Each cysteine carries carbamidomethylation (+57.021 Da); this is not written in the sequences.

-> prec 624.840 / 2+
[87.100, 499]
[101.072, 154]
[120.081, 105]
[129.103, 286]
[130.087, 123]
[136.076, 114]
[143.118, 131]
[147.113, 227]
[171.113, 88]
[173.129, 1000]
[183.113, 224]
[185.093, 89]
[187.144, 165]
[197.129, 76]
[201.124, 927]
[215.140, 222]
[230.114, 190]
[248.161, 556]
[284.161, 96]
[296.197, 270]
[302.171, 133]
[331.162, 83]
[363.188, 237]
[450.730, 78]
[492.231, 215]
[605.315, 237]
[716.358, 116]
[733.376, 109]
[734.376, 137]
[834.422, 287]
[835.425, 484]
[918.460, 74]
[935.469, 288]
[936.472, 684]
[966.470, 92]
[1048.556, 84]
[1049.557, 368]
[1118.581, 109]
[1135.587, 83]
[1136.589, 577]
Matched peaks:
y1: 147.113
y2: 248.161
y3: 363.188
y4: 492.231
y5: 605.315
y6: 733.376
y7: 834.422
y8: 935.469
y9: 1048.556
y10: 1135.587
b2: 201.124
y1-H2O: 129.103
y1-NH3: 130.087
b2-H2O: 183.113
b3-H2O: 296.197
a2: 173.129
internal-LT-CO: 187.144
internal-LT-H2O: 197.129
internal-LT: 215.140
internal-TQ: 230.114
internal-SLT-H2O: 284.161
internal-SLT: 302.171
internal-TTQ: 331.162
Imm-Q: 101.072
ID: ISLTTQLEDTK (confidence 0.99)
PTMs: none; Molecular formula: C53H93N13O21; Theoretical neutral mass: 1247.6609 Da; Explained intensity: 63%; Bond coverage: 10 of 10; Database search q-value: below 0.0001

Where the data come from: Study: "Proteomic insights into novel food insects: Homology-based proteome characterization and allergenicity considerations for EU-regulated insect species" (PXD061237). Experimental condition: material: dried whole insect powder. Digestion protease: trypsin. Run on Q Exactive HF.